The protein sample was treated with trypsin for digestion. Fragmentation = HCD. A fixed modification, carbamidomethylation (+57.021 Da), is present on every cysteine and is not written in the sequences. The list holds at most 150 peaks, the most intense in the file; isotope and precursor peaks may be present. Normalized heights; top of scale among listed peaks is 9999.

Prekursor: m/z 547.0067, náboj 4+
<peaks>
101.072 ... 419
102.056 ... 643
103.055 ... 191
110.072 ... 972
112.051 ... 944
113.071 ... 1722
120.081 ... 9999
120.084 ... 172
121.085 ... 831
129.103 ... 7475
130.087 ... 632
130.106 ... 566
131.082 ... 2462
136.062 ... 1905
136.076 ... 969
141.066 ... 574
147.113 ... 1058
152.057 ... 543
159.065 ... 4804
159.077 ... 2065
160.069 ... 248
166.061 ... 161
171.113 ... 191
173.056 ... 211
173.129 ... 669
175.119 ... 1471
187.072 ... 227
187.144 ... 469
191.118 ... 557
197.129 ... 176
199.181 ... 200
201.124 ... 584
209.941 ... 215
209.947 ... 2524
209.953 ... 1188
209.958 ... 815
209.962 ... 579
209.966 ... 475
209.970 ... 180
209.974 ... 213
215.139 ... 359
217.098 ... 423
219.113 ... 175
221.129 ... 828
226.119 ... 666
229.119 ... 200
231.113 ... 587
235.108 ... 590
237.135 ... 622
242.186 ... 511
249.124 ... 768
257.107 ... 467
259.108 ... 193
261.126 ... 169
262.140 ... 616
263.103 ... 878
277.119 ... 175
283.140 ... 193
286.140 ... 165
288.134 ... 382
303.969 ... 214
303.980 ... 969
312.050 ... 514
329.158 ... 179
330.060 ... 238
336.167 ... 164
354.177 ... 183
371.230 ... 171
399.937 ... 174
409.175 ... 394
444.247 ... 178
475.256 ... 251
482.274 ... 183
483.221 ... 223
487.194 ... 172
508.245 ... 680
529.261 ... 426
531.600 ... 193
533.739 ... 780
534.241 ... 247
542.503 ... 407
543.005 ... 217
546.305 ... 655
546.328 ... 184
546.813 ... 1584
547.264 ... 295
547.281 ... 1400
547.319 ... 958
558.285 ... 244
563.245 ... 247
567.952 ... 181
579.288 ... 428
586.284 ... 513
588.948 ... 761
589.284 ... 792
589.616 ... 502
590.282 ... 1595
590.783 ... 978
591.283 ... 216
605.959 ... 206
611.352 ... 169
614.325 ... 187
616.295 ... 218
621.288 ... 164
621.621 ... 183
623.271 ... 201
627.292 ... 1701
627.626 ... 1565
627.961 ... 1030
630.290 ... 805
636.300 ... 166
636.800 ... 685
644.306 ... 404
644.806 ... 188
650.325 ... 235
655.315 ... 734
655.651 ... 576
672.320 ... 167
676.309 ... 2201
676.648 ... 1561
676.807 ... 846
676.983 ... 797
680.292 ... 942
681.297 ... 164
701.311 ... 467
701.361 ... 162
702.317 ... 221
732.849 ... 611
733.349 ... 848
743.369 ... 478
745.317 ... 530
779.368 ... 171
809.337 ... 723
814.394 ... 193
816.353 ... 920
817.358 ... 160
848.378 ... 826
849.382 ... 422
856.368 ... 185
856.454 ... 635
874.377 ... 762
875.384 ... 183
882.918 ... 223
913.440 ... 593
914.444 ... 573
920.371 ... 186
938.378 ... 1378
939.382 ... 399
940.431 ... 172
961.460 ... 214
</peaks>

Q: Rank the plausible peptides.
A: GTFDGDKLGDLKEEGDVM(+15.99)DK - almost certain

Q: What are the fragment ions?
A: y1 +K = 147.11, y2 +D = 262.14, y3 +M(+15.99) = 409.18, y4 +V = 508.25, y5 +D = 623.27, y6 +G = 680.29, y7 +E = 809.34, y8 +E = 938.38, y9^2 +K = 533.74, y10^2 +L = 590.28, y12^2 +GD = 676.31, y13^2 +L = 732.85, y14^3 +K = 531.60, y16^2 +GD = 882.92, y16^3 = 588.95, y17^2 +D = 940.43, y17^3 = 627.29, b2 +GT = 159.08, y1-H2O = 129.10, y1-NH3 = 130.09, y4-CH4SO = 444.25, y6-CH4SO = 616.30, y8-CH4SO = 874.38, y8-H2O = 920.37, y10-CH4SO^2 = 558.29, y12-CH4SO^2 = 644.31, b2-H2O = 141.07, b3-H2O = 288.13, a2 = 131.08, p-H2O^4 = 542.50, internal LGD = 286.14, internal LKE = 371.23, immonium E = 102.06, immonium F = 120.08, immonium F+i = 121.09, y1-H2O+i = 130.11, y9^2+i = 534.24, y16^3+i = 589.28, y16^3+2i = 589.62, y10^2+i = 590.78, y10^2+2i = 591.28, y17^3+i = 627.63, y17^3+2i = 627.96, y12-CH4SO^2+i = 644.81, y12^2+i = 676.81, y6+i = 681.30, y13^2+i = 733.35, y8-CH4SO+i = 875.38, y8+i = 939.38

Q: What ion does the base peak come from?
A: The identity of the m/z 120.081 peak is immonium F: the immonium ion of phenylalanine.

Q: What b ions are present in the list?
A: b2.

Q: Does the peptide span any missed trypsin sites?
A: Missed cleavages: 2; C-terminal to K7 and K12.